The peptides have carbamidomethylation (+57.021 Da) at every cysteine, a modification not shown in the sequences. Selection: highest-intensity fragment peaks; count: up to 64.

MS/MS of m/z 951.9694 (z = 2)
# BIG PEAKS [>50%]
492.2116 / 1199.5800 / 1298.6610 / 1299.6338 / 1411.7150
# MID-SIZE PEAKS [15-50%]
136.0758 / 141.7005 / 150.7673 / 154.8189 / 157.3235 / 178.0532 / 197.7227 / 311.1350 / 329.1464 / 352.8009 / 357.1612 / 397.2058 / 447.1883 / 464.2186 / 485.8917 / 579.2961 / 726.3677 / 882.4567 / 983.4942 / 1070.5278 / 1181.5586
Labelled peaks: y(5) = 579.2961; y(6) +F = 726.3677; y(8) +GV = 882.4567; y(9) +T = 983.4942; y(10) +S = 1070.5278; y(11) +E = 1199.5800; y(12) +V = 1298.6610; y(13) +I = 1411.7150; b(4) = 329.1464; b(5) +Y = 492.2116; y(11)-H2O = 1181.5586; b(4)-H2O = 311.1350; Y immonium = 136.0758
Interpretation: AGAEYIVESTGVFTTTEK
Probability correct: 0.99
Formula: C84H131N19O31
Theoretical neutral mass: 1901.9258 Da
Mass error: -0.8 ppm
Share of listed intensity explained: 64%
Backbone bonds with an ion: 9 of 17
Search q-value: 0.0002
Neutral mass: 1901.924 Da

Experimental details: Enzymatic digestion was performed using trypsin. Data were collected with HCD fragmentation on Q Exactive.